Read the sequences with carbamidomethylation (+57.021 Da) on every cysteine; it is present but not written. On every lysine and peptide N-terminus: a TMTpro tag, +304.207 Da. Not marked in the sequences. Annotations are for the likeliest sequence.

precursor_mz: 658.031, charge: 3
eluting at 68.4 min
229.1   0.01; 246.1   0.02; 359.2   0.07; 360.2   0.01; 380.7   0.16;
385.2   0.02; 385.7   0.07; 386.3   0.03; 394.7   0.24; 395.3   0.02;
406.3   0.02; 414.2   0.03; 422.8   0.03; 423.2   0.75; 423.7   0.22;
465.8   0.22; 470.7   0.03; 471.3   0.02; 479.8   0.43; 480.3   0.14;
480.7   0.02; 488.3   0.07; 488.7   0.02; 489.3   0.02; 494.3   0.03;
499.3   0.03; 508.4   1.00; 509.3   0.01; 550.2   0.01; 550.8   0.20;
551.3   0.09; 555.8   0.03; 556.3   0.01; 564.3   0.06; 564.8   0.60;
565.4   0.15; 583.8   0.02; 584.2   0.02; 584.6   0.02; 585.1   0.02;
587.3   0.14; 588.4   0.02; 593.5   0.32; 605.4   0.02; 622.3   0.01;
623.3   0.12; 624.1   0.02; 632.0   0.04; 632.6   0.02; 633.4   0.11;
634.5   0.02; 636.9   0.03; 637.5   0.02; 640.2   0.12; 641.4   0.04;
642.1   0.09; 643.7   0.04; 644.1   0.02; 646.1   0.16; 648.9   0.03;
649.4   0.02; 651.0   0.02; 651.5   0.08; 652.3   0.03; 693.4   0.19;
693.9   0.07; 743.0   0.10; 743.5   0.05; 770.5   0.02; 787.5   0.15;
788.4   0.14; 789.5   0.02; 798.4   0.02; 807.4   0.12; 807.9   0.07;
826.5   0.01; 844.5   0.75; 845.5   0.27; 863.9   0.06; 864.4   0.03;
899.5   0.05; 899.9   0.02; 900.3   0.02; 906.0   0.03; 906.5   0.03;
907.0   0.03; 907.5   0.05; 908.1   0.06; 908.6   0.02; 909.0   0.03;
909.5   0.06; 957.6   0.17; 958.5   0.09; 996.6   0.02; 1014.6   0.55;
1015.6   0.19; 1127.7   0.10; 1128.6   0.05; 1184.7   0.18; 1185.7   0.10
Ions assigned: 359.2 -> y3+, 360.2 -> y3+ isotope, 422.8 -> y8++, 479.8 -> y9++ or b7++, 488.3 -> y4+, 564.8 -> b9++ or y11++, 587.3 -> y5+, 588.4 -> y5+ isotope, 633.4 -> b4-H2O+, 634.5 -> b4-H2O+ isotope, 651.5 -> b4+, 693.4 -> b12++, 743.0 -> b13++, 787.5 -> y7+, 807.4 -> b14++, 844.5 -> y8+, 899.5 -> b16++, 957.6 -> y9+, 1014.6 -> y10+, 1127.7 -> y11+, 1184.7 -> y12+
Possible peptides:
1) TASSHGLGLGEAVELAR, 99%
Molecular formula: C78[13C]7H143N23[15N]2O28; Monoisotopic mass: 1971.0710 Da; Intensity explained: 38%; From protein: Hydrogenase maturation protease (KY5_7214, A0A291QKY4); Protein positions: 96-112; Organism: Streptomyces formicae; Order not fixed by the main ion series: T1-S4, E11-A12, L15-A16

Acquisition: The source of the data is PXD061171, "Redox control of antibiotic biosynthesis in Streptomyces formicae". The sample comes from Streptomyces formicae. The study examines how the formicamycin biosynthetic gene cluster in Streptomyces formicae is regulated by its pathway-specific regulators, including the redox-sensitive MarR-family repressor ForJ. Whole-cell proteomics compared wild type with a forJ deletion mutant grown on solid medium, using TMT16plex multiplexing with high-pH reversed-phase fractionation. Conditions of this sample: material: whole-cell biomass; medium: SFM agar; time: 5 days growth. Proteins were cut into peptides with trypsin. Fragment spectra were generated by CID and measured on Orbitrap Eclipse. The fragment scans are low resolution (about ±0.5 m/z).